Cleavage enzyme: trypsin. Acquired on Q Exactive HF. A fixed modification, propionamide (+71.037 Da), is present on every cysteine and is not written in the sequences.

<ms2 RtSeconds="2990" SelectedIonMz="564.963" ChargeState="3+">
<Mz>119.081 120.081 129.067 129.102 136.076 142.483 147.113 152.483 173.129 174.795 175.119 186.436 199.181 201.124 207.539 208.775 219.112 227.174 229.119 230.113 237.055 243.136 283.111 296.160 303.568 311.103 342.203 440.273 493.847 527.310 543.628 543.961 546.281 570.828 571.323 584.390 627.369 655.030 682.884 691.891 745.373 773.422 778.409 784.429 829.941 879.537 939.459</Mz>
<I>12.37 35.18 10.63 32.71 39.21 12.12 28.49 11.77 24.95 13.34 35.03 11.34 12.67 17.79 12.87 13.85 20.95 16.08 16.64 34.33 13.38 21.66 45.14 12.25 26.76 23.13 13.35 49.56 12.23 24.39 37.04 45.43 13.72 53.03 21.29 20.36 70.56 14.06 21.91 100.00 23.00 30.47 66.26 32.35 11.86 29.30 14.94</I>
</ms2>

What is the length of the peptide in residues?
Number of residues: 14.

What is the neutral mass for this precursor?
1691.867 Da, calculated as (m/z − 1.00728) × 3.

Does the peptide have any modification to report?
Yes, this peptide carries oxidation on M1.

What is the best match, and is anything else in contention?
M[Oxidation]YELSLRPIEGNVR (confidence 0.99)

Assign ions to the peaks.
- Y immonium, 136.076
- y(1), 175.119
- a(2), 283.111
- b(2), 311.103
- y(9)^2, 527.310
- p-CH4SO^3, 543.628
- p-CH4SO^3 13C, 543.961
- y(10)^2, 570.828
- y(11)^2, 627.369
- y(12)-H2O^2, 682.884
- y(12)^2, 691.891
- y(13)^2, 773.422
- y(7), 784.429